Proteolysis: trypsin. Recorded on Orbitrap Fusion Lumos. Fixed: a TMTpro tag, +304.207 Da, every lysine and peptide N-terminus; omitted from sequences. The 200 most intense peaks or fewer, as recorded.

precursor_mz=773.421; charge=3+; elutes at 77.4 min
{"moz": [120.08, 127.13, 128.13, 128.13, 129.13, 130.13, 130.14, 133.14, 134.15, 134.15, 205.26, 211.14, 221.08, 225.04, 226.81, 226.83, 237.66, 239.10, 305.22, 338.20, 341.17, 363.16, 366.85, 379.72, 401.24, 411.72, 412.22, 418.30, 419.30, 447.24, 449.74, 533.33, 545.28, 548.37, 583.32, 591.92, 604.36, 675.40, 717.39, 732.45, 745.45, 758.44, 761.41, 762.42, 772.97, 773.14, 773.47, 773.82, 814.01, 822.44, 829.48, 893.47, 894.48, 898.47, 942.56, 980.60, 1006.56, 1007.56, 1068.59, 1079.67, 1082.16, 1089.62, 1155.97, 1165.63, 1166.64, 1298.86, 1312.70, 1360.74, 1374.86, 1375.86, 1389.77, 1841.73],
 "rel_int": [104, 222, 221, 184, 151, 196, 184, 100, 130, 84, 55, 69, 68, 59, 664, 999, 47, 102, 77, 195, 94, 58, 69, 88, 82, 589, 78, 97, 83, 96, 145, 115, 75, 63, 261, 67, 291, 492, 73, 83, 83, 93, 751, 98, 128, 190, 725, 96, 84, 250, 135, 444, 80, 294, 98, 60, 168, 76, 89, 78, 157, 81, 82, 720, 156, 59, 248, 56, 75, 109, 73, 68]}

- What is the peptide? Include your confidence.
  DIAAM(+15.99)AIFPAVHPLTSTSR
Match confidence: 98%

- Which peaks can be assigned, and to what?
  y7 761.41, y11 1165.63, b4 675.40, b6 893.47, y8 898.47, b3 604.36, y11^2+ 583.32, b5 822.44, y12 1312.70, tag reporter 127.13, tag reporter 128.13, tag reporter 130.13, tag reporter 130.14, tag reporter 128.13, b7 1006.56, y11 iso1 1166.64, tag reporter 129.13, y8^2+ 449.74, b6-64 829.48, tag reporter 134.15, b2 533.33, Imm-F 120.08, tag reporter 133.14, b7-64 942.56, y7 iso1 762.42, b5-64 758.44, tag reporter 134.15, b8-64 1089.62, b6 iso1 894.48, whole tag 305.22, b7 iso1 1007.56, PL internal 211.14

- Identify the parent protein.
  ATP synthase subunit beta (atpD, Q6MGM7), residues 331 to 349.